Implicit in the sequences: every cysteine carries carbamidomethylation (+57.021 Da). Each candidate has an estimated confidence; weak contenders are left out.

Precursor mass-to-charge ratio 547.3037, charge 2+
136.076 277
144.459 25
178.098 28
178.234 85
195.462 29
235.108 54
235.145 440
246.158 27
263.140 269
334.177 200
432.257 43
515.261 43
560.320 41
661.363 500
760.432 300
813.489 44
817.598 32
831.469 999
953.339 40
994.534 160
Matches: {"VYAVTQSVAR": 0.99}
Molecular formula: C48H80N14O15; Monoisotopic mass: 1092.5928 Da; Explained intensity: 91%; Backbone bonds with an ion: 7 of 9; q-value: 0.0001; Precursor neutral mass: 1092.593 Da; Stretches of unproven order: S7-V8, A9-R10
Fragment ions: {"831.469": "y8", "661.363": "y6", "235.145": "a2", "760.432": "y7", "136.076": "immonium Y", "263.140": "b2", "334.177": "b3", "994.534": "y9", "235.108": "internal-YA", "432.257": "y4", "560.320": "y5", "246.158": "y2"}

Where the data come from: The study covers Spodoptera frugiperda and Trichoplusia ni. Conditions of this sample: strain: High Five; material: cells; extract: tryptic peptides, high pH reversed-phase prefractionated; method: MaxQuant Andromeda peak list, HCD FTMS. Protein cleavage by trypsin. Peaks come from MaxQuant's processed lists, in which most multiply charged fragments are given as 1+.